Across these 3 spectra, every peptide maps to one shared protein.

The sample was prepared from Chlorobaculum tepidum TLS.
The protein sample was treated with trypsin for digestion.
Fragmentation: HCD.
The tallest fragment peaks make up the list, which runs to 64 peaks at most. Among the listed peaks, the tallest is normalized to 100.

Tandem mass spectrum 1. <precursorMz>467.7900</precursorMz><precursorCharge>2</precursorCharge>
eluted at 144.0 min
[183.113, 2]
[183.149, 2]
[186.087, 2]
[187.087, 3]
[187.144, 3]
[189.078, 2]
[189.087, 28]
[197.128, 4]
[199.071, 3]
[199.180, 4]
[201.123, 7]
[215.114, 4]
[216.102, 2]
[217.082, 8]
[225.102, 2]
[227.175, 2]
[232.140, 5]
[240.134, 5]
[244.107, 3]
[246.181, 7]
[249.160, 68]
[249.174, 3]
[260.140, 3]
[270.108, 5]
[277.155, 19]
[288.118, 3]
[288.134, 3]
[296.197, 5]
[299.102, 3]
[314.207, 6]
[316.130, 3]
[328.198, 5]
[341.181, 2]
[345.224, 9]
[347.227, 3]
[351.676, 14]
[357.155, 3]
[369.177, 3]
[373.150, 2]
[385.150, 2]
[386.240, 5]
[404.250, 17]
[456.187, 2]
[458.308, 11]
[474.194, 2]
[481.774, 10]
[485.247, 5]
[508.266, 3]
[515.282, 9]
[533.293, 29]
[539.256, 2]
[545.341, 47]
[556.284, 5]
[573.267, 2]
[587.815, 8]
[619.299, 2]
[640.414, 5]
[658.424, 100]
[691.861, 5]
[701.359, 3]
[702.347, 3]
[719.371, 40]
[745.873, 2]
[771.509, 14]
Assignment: YLLSLLGR [high, 99%]
Peak annotations:
[183.113, 2] "internal LS-H2O"
[183.149, 2] "unassigned"
[186.087, 2] "unassigned"
[187.087, 3] "unassigned"
[187.144, 3] "unassigned"
[189.078, 2] "unassigned"
[189.087, 28] "unassigned"
[197.128, 4] "unassigned"
[199.071, 3] "unassigned"
[199.180, 4] "internal LL-CO"
[201.123, 7] "internal LS"
[215.114, 4] "y2-NH3"
[216.102, 2] "unassigned"
[217.082, 8] "unassigned"
[225.102, 2] "unassigned"
[227.175, 2] "internal LL"
[232.140, 5] "y2"
[240.134, 5] "unassigned"
[244.107, 3] "unassigned"
[246.181, 7] "unassigned"
[249.160, 68] "a2"
[249.174, 3] "unassigned"
[260.140, 3] "unassigned"
[270.108, 5] "unassigned"
[277.155, 19] "b2"
[288.118, 3] "unassigned"
[288.134, 3] "unassigned"
[296.197, 5] "internal LLS-H2O"
[299.102, 3] "unassigned"
[314.207, 6] "internal LLS"
[316.130, 3] "unassigned"
[328.198, 5] "y3-NH3"
[341.181, 2] "unassigned"
[345.224, 9] "y3"
[347.227, 3] "unassigned"
[351.676, 14] "unassigned"
[357.155, 3] "unassigned"
[369.177, 3] "unassigned"
[373.150, 2] "unassigned"
[385.150, 2] "unassigned"
[386.240, 5] "unassigned"
[404.250, 17] "unassigned"
[456.187, 2] "unassigned"
[458.308, 11] "y4"
[474.194, 2] "unassigned"
[481.774, 10] "unassigned"
[485.247, 5] "unassigned"
[508.266, 3] "unassigned"
[515.282, 9] "unassigned"
[533.293, 29] "unassigned"
[539.256, 2] "unassigned"
[545.341, 47] "y5"
[556.284, 5] "unassigned"
[573.267, 2] "unassigned"
[587.815, 8] "unassigned"
[619.299, 2] "unassigned"
[640.414, 5] "y6-H2O"
[658.424, 100] "y6"
[691.861, 5] "unassigned"
[701.359, 3] "unassigned"
[702.347, 3] "unassigned"
[719.371, 40] "unassigned"
[745.873, 2] "unassigned"
[771.509, 14] "y7"

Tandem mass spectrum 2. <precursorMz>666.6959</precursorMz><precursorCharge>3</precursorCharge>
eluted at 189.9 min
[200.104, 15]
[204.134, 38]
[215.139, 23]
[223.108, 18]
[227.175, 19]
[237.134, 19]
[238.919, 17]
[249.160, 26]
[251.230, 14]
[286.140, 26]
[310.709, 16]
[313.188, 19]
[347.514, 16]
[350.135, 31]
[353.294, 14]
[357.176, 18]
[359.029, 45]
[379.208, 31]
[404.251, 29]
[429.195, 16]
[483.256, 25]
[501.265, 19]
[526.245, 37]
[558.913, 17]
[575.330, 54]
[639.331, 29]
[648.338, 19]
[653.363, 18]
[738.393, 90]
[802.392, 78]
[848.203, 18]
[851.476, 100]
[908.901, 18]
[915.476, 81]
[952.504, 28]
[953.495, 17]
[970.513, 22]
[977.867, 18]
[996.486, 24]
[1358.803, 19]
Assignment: QAISTLGLDAILYLM(ox)GFR [high, 99%]
Peak annotations:
[200.104, 15] "b2"
[204.134, 38] "unassigned"
[215.139, 23] "unassigned"
[223.108, 18] "unassigned"
[227.175, 19] "unassigned"
[237.134, 19] "unassigned"
[238.919, 17] "unassigned"
[249.160, 26] "unassigned"
[251.230, 14] "unassigned"
[286.140, 26] "internal GLD"
[310.709, 16] "unassigned"
[313.188, 19] "b3"
[347.514, 16] "unassigned"
[350.135, 31] "unassigned"
[353.294, 14] "unassigned"
[357.176, 18] "internal GLDA"
[359.029, 45] "unassigned"
[379.208, 31] "y3"
[404.251, 29] "unassigned"
[429.195, 16] "unassigned"
[483.256, 25] "b5-H2O"
[501.265, 19] "b5"
[526.245, 37] "y4"
[558.913, 17] "unassigned"
[575.330, 54] "y5-CH4SO"
[639.331, 29] "y5"
[648.338, 19] "unassigned"
[653.363, 18] "b7-H2O"
[738.393, 90] "y6-CH4SO"
[802.392, 78] "y6"
[848.203, 18] "unassigned"
[851.476, 100] "y7-CH4SO"
[908.901, 18] "unassigned"
[915.476, 81] "y7"
[952.504, 28] "b10-H2O"
[953.495, 17] "b10-NH3"
[970.513, 22] "b10"
[977.867, 18] "unassigned"
[996.486, 24] "unassigned"
[1358.803, 19] "unassigned"

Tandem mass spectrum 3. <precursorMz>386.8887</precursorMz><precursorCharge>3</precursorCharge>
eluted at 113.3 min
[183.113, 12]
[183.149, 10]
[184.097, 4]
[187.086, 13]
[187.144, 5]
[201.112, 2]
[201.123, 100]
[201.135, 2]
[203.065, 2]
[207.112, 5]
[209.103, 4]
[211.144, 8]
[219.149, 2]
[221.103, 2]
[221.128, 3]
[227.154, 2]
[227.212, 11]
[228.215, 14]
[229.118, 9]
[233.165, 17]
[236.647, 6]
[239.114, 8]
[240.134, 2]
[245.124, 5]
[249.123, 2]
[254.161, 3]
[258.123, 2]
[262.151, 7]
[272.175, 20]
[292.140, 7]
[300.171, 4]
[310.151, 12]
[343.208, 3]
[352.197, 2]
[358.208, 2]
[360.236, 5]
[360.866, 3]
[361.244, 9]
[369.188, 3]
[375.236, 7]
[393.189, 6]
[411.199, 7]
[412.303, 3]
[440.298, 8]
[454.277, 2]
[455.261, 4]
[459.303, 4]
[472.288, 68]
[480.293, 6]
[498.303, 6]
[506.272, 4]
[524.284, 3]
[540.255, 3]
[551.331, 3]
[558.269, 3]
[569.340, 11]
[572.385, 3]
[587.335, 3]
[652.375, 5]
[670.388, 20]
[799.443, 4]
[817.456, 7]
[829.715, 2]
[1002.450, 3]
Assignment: DLLFTAHTLK [high, 99%]
Peak annotations:
[183.113, 12] "unassigned"
[183.149, 10] "unassigned"
[184.097, 4] "unassigned"
[187.086, 13] "unassigned"
[187.144, 5] "unassigned"
[201.112, 2] "unassigned"
[201.123, 100] "a2"
[201.135, 2] "unassigned"
[203.065, 2] "unassigned"
[207.112, 5] "unassigned"
[209.103, 4] "unassigned"
[211.144, 8] "unassigned"
[219.149, 2] "unassigned"
[221.103, 2] "unassigned"
[221.128, 3] "unassigned"
[227.154, 2] "unassigned"
[227.212, 11] "unassigned"
[228.215, 14] "unassigned"
[229.118, 9] "b2"
[233.165, 17] "unassigned"
[236.647, 6] "unassigned"
[239.114, 8] "unassigned"
[240.134, 2] "unassigned"
[245.124, 5] "unassigned"
[249.123, 2] "unassigned"
[254.161, 3] "unassigned"
[258.123, 2] "unassigned"
[262.151, 7] "unassigned"
[272.175, 20] "unassigned"
[292.140, 7] "internal TAH-H2O"
[300.171, 4] "unassigned"
[310.151, 12] "internal TAH"
[343.208, 3] "unassigned"
[352.197, 2] "internal HTL"
[358.208, 2] "unassigned"
[360.236, 5] "unassigned"
[360.866, 3] "unassigned"
[361.244, 9] "y3"
[369.188, 3] "unassigned"
[375.236, 7] "unassigned"
[393.189, 6] "unassigned"
[411.199, 7] "internal TAHT"
[412.303, 3] "unassigned"
[440.298, 8] "unassigned"
[454.277, 2] "unassigned"
[455.261, 4] "unassigned"
[459.303, 4] "unassigned"
[472.288, 68] "unassigned"
[480.293, 6] "y4-H2O"
[498.303, 6] "y4"
[506.272, 4] "unassigned"
[524.284, 3] "unassigned"
[540.255, 3] "unassigned"
[551.331, 3] "y5-H2O"
[558.269, 3] "unassigned"
[569.340, 11] "y5"
[572.385, 3] "unassigned"
[587.335, 3] "unassigned"
[652.375, 5] "y6-H2O"
[670.388, 20] "y6"
[799.443, 4] "y7-H2O"
[817.456, 7] "y7"
[829.715, 2] "unassigned"
[1002.450, 3] "unassigned"

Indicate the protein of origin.
Phosphoserine phosphatase (serB, Q8KFZ7).

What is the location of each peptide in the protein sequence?
DLLFTAHTLK (64-73), YLLSLLGR (98-105), QAISTLGLDAILYLMGFR (383-400).

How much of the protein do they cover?
Of the 407 residues in the protein, the peptides cover 36, or 9%.